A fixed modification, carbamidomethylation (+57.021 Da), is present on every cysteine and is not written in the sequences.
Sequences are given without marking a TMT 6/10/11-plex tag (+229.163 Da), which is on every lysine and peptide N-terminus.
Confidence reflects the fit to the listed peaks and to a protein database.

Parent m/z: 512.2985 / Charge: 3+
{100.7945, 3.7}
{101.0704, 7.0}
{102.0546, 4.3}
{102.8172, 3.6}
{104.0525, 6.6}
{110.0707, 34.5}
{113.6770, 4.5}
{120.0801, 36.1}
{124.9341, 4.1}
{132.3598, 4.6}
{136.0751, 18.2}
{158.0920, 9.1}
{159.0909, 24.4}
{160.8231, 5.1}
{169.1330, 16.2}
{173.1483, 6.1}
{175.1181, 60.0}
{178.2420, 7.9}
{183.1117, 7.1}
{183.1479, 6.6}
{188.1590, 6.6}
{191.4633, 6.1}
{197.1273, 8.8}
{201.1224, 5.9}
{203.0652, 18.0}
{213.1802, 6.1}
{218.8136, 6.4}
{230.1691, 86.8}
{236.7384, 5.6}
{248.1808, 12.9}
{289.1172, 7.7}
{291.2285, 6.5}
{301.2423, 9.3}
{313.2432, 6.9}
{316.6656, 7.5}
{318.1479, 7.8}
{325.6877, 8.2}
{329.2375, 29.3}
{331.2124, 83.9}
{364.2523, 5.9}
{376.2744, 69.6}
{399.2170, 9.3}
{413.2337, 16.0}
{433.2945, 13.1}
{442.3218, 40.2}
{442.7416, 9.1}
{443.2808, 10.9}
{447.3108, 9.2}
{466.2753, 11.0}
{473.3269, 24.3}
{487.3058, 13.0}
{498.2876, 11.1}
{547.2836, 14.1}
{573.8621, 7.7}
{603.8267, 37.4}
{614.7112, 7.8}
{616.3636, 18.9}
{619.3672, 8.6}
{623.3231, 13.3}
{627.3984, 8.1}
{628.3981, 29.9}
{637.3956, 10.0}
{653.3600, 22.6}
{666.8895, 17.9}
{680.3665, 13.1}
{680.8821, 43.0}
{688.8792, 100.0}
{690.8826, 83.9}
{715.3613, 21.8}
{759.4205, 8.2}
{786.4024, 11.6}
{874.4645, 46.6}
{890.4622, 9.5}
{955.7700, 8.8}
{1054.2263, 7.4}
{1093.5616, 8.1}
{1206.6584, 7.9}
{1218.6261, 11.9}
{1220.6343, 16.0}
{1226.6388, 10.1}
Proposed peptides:
#1 VLWMDKER (95%)
Mods: only the fixed ones
Calculated monoisotopic mass: 1533.8743 Da
Precursor mass error: -0.4 ppm
Matched intensity: 39%
Bonds covered: 6 of 7
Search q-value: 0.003
Peak assignments: 102.0546 imm(E), 104.0525 imm(M), 158.0920 y1-NH3, 159.0909 imm(W), 175.1181 y1, 230.1691 tag ion, 301.2423 a1, 329.2375 b1, 331.2124 y3 2+, 442.3218 b2, 547.2836 y6 2+, 603.8267 y7 2+, 616.3636 b6 2+, 628.3981 b3, 680.8821 b7 2+, 759.4205 y4-NH3, 874.4645 b5, 890.4622 y5-NH3, 1093.5616 y6

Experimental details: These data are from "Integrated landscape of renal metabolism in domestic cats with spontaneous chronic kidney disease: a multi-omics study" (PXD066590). Taxonomy: Felis catus. Recorded for this sample: material: kidney cortex. The peptides result from digestion with trypsin. The data come from Orbitrap Fusion Lumos.